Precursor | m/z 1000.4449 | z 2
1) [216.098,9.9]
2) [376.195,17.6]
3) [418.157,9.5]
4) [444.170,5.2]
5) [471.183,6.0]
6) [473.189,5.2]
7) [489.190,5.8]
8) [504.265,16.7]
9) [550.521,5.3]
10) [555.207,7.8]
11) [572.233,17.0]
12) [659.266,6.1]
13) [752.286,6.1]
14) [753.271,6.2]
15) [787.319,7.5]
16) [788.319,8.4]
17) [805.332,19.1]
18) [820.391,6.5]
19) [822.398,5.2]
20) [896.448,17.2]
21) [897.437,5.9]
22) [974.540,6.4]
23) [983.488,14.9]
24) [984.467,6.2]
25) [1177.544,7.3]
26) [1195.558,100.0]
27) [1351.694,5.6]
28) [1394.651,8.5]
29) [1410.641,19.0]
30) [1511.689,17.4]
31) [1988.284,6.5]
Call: TNSDATSQPDSPHSAKDEL
How sure: highly likely, 90%
Modified residues: none
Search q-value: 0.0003
Precursor neutral mass: 1998.875 Da
Residues the ladder does not order: T1-N2, S3-D4, S7-Q8, P9-D10, P12-A15, K16-L19
Ion assignments:
b2: 216.10
b4: 418.16
b5-H2O: 471.18
b5: 489.19
y4: 504.27
b6-H2O: 572.23
b7-H2O: 659.27
b8-H2O: 787.32
b8: 805.33
y8: 896.45
y9: 983.49
y11-H2O: 1177.54
y11: 1195.56
y13: 1410.64
y14: 1511.69

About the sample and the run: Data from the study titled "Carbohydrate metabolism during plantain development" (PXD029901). The origin of the sample is Musa AAB Group. Lyophilized fruit pulp; phenol extraction with ammonium acetate precipitation; 20 µg protein trypsin digested, C18 spin column cleanup; Ultimate 3000 UPLC with Q Exactive Orbitrap; label-free quantification in Progenesis with Mascot search. Recorded for this sample: material: fruit pulp; extract: phenol extraction, ammonium acetate precipitation, tryptic digest. Digested with trypsin. Source instrument: Q Exactive.